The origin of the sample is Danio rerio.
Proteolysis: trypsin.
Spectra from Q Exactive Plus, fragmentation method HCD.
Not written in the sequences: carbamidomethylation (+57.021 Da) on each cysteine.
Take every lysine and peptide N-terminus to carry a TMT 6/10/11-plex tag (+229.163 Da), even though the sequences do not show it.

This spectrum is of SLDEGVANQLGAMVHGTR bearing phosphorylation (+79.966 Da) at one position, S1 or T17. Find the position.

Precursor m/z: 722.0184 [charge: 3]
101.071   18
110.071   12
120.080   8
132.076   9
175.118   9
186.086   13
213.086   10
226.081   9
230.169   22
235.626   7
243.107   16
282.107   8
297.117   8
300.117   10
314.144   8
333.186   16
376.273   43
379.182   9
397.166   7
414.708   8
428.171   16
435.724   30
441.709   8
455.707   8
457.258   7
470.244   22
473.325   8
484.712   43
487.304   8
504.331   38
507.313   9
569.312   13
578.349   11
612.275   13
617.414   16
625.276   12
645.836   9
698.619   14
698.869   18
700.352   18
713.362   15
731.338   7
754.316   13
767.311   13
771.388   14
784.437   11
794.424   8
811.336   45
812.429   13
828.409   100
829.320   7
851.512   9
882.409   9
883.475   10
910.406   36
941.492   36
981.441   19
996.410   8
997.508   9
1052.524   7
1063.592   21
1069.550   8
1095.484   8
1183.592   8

Looking at b5 at 811.336, y8 at 828.409 and b6 at 910.406, the match is with S1, not with T17. It is on S1, making the peptide S[Phospho]LDEGVANQLGAMVHGTR.

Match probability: 99%
Peak annotations: {"imm Q": 101.071, "imm H": 110.071, "y1": 175.118, "AN internal": 186.086, "whole tag": 230.169, "y4^2": 235.626, "NQ internal": 243.107, "ANQ internal": 314.144, "y3": 333.186, "b1": 397.166, "y8^2": 414.708, "y4": 470.244, "y5": 569.312, "b3": 625.276, "y6": 700.352, "b5-H3PO4": 713.362, "b4": 754.316, "y7": 771.388, "b5": 811.336, "b6-H3PO4": 812.429, "y8": 828.409, "a6": 882.409, "b6": 910.406, "y9": 941.492, "b7": 981.441, "b8-H3PO4": 997.508, "y10-NH3": 1052.524, "y10": 1069.550, "b8": 1095.484, "y11": 1183.592}